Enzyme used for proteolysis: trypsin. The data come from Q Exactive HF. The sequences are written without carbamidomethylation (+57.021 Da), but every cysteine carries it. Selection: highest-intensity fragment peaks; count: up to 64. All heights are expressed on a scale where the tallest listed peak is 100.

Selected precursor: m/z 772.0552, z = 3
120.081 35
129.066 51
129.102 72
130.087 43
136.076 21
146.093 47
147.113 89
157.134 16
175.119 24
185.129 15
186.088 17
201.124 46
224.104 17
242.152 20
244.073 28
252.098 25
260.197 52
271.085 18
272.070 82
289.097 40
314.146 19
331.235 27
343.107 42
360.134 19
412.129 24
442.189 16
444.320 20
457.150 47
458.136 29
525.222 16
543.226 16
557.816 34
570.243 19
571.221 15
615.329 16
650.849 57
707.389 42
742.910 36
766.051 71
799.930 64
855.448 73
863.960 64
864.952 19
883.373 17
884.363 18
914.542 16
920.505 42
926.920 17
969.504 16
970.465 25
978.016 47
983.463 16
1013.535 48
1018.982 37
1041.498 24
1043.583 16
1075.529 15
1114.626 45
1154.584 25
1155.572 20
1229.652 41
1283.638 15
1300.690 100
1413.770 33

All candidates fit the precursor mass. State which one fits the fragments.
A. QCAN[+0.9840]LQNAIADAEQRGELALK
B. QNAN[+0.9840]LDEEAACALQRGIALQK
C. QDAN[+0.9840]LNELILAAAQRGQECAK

The answer is A. Matched b and y ions: 22 for A, 2 for B and 1 for C.

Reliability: 99%
Ion assignments:
129.102: y1-H2O
130.087: y1-NH3
147.113: y1
157.134: internal-AI-CO
185.129: internal-AI
186.088: internal-NA
242.152: internal-LQ
260.197: y2
271.085: b2-H2O
272.070: b2-NH3
289.097: b2
314.146: internal-QNA
331.235: y3
343.107: b3-NH3
360.134: b3
444.320: y4
457.150: b4-H2O
458.136: b4-NH3
557.816: y10++
571.221: b5-NH3
615.329: y11++
650.849: y12++
707.389: y13++
742.910: y14++
766.051: precursor-H2O+++
799.930: y15++
855.448: y16-NH3++
863.960: y16++
883.373: b8-H2O
884.363: b8-NH3
914.542: y8
920.505: y17++
926.920: b17-H2O++
969.504: y18-NH3++
978.016: y18++
983.463: b18-H2O++
1013.535: y19++
1018.982: b19-H2O++
1043.583: y9
1075.529: b20-H2O++
1114.626: y10
1229.652: y11
1300.690: y12
1413.770: y13